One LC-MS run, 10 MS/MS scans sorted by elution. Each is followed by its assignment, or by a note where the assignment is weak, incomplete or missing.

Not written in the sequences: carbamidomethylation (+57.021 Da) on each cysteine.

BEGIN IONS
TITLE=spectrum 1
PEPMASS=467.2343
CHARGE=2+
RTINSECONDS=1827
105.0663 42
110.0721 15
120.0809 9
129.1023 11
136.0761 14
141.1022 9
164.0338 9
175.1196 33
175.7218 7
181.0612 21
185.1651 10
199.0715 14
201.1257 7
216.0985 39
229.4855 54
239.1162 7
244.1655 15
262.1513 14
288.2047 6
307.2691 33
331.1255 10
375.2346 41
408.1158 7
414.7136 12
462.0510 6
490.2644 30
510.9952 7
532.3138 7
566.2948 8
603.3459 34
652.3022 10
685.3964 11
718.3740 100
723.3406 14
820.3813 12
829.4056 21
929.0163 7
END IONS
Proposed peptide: SQDLDSLR, confident
Observed mass: 932.454 Da | Residues whose order the peaks leave open: S1-Q2
Peak annotations: y6 = 718.3740, y3 = 375.2346, b2 = 216.0985, y5 = 603.3459, y1 = 175.1196, y4 = 490.2644, y7-NH3 = 829.4056, b2-NH3 = 199.0715, y7-H2O 2+ = 414.7136, b3 = 331.1255, internal SL = 201.1257, y2 = 288.2047

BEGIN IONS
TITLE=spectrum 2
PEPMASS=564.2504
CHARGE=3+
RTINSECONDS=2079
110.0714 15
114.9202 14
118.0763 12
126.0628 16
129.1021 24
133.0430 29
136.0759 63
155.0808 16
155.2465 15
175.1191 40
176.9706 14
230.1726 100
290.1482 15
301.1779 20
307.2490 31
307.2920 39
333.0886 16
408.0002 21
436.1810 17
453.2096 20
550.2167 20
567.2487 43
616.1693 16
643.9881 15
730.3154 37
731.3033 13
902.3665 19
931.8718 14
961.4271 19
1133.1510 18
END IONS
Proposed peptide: GKLCGLCGDYNYDR, tentative; else GKLCGICGDYNYDR, doubtful
These differ only by I and L, which have the same mass.
Observed mass: 1689.729 Da
Peak annotations, taking the likeliest candidate: immonium Y = 136.0759, y4 = 567.2487, y1 = 175.1191, y5 = 730.3154, immonium C(cam) = 133.0430, y3 = 453.2096, b9 = 961.4271, y7 = 902.3665, y3-NH3 = 436.1810, internal CGD = 333.0886, y2 = 290.1482

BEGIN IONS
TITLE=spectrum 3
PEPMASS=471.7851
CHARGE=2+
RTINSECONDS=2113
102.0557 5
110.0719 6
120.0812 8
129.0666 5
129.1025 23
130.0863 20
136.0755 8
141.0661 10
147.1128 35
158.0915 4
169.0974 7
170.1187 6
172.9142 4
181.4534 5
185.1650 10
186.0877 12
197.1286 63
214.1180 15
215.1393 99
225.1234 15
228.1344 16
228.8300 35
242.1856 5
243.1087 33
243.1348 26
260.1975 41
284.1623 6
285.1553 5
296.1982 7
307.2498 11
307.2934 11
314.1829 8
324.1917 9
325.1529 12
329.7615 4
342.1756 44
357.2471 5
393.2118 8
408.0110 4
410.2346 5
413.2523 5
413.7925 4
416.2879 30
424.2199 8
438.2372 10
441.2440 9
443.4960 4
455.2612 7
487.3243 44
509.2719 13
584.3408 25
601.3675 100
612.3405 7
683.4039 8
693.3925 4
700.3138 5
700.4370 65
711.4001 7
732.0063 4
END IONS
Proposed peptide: ELVNAGVIK, confident
Observed mass: 941.556 Da | Residues whose order the peaks leave open: E1-L2, G6-V7
Peak annotations: y6 = 601.3675, a2 = 215.1393, y7 = 700.4370, internal VNAG = 342.1756, y5 = 487.3243, y2 = 260.1975, y1 = 147.1128, internal NAG = 243.1087, y4 = 416.2879, b2 = 243.1348, y6-NH3 = 584.3408, y1-H2O = 129.1025, y1-NH3 = 130.0863, internal AGV = 228.1344, b2-H2O = 225.1234, internal VN = 214.1180, b5-H2O = 509.2719, internal NA = 186.0877, b4-H2O = 438.2372, b3-H2O = 324.1917, y7-NH3 = 683.4039, a1 = 102.0557, y2-H2O = 242.1856, internal AG = 129.0666, internal VNA = 285.1553, internal NA-CO = 158.0915

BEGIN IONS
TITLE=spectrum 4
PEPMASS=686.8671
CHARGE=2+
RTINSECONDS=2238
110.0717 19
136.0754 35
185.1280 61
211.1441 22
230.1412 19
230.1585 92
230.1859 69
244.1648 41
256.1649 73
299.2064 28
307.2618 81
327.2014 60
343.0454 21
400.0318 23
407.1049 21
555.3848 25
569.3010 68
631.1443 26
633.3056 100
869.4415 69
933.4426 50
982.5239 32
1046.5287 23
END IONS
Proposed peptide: LAAAINSVPVM(+15.99)DR, fairly confident
Observed mass: 1371.720 Da | Residues whose order the peaks leave open: L1-A2, N6-V8, P9-R13
Peak annotations: y5 = 633.3056, b3 = 256.1649, y8-CH4SO = 869.4415, y5-CH4SO = 569.3010, b2 = 185.1280, b4 = 327.2014, y8 = 933.4426, y9-CH4SO = 982.5239, a4 = 299.2064, y9 = 1046.5287

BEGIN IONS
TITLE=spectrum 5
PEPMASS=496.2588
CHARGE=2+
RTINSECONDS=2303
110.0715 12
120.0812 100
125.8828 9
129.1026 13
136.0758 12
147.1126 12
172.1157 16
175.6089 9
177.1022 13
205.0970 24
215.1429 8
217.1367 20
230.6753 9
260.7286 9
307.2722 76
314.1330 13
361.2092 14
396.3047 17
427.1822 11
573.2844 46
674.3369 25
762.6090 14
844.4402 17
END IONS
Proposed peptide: FGLTPDVDK, confident
Observed mass: 990.503 Da | Residues whose order the peaks leave open: P5-D6, V7-D8
Peak annotations: immonium F = 120.0812, y5 = 573.2844, y6 = 674.3369, b2 = 205.0970, y8 = 844.4402, y3 = 361.2092, a2 = 177.1022, y1-H2O = 129.1026, internal TPD = 314.1330, y1 = 147.1126, internal PDVD = 427.1822

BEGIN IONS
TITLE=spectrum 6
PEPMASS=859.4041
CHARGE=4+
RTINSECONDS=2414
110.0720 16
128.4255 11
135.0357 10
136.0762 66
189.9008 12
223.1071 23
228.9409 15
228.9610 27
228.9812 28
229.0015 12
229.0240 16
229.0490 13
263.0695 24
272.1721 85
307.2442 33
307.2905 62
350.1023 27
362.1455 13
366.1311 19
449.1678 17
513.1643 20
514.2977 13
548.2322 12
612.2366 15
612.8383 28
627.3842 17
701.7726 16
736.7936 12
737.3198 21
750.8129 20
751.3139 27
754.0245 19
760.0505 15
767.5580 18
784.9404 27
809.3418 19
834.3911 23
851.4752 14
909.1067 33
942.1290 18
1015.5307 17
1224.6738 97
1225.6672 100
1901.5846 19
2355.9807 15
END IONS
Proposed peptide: YSDM(+15.99)VVTTEDGHSFHHDHVPIYSHLLEPR, fairly confident
Observed mass: 3433.587 Da | Residues whose order the peaks leave open: Y1-D3, V6-D10, G11-V19, P20-Y22, S23-H24, L26-E27, P28-R29
Peak annotations: y10 isotope = 1225.6672, y10 = 1224.6738, y2 = 272.1721, immonium Y = 136.0762, y10 2+ = 612.8383, internal SDM(+15.99) = 350.1023, a2 = 223.1071, b4 = 513.1643, b3 = 366.1311, b4-CH4SO = 449.1678, y5 = 627.3842, immonium H = 110.0720, y19 3+ = 760.0505, b5 = 612.2366, y7 = 851.4752, y4 = 514.2977, b5-CH4SO = 548.2322

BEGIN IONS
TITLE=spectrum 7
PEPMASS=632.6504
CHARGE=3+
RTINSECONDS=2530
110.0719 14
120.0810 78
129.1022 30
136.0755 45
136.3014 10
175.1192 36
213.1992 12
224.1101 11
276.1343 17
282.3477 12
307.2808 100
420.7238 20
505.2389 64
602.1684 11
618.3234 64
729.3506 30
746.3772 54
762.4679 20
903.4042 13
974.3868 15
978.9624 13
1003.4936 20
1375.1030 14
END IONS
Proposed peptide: KVNHFVDYFQLTNDR, fairly confident
Observed mass: 1894.929 Da | Residues whose order the peaks leave open: K1-D7, T12-D14
Peak annotations: immonium F = 120.0810, y5 = 618.3234, y4 = 505.2389, y6 = 746.3772, immonium Y = 136.0755, y1 = 175.1192, y6-NH3 = 729.3506, b8 = 1003.4936, b7 2+ = 420.7238, internal FQ = 276.1343, immonium H = 110.0719

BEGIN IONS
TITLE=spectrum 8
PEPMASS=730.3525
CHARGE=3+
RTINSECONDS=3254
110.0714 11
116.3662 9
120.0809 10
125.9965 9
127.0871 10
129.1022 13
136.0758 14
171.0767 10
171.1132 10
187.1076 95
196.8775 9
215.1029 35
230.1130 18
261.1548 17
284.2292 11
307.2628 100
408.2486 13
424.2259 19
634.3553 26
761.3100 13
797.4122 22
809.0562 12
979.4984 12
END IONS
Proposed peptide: DVSTAETQLTQAM(+15.99)YPLYNK, fairly confident
Observed mass: 2188.036 Da | Residues whose order the peaks leave open: D1-V2, S3-M13, P15-L16, N18-K19
Peak annotations: a2 = 187.1076, b2 = 215.1029, y5 = 634.3553, y6 = 797.4122, y3 = 424.2259, internal TQ = 230.1130, y2 = 261.1548, immonium Y = 136.0758, y1-H2O = 129.1022

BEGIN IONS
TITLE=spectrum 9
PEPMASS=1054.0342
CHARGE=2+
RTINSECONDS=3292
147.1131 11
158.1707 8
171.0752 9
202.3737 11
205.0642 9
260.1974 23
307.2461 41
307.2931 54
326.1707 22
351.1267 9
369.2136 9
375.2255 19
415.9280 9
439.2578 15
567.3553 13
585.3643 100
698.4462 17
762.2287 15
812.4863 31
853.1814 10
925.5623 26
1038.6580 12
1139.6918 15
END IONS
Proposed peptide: TSM(+15.99)GTGSDSQTIINLPIDLK, fairly confident
Observed mass: 2106.054 Da | Residues whose order the peaks leave open: T1-Q10, P16-I17
Peak annotations: y5 = 585.3643, y7 = 812.4863, y8 = 925.5623, y2 = 260.1974, internal PID = 326.1707, y3 = 375.2255, y6 = 698.4462, y10 = 1139.6918, internal LPID = 439.2578, y5-H2O = 567.3553, y9 = 1038.6580, y1 = 147.1131, internal M(+15.99)G = 205.0642, b2-H2O = 171.0752

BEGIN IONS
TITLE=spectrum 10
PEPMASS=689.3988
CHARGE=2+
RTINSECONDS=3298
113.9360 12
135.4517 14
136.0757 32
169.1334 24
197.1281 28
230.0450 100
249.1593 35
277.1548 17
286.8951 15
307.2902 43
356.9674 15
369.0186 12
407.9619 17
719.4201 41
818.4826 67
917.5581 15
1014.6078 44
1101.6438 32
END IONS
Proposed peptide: LYSPVVGNLIFR, fairly confident
Observed mass: 1376.783 Da | Residues whose order the peaks leave open: L1-Y2, G7-R12
Peak annotations: y7 = 818.4826, y9 = 1014.6078, y6 = 719.4201, a2 = 249.1593, immonium Y = 136.0757, y10 = 1101.6438, internal PV = 197.1281, internal PV-CO = 169.1334, b2 = 277.1548, y8 = 917.5581

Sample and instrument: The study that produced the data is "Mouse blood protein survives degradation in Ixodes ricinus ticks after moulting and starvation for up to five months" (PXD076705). Source species: Ixodes ricinus. Recorded for this sample: material: whole tick protein extract (pooled ticks). Protease used: trypsin. Acquired on Q Exactive HF with HCD.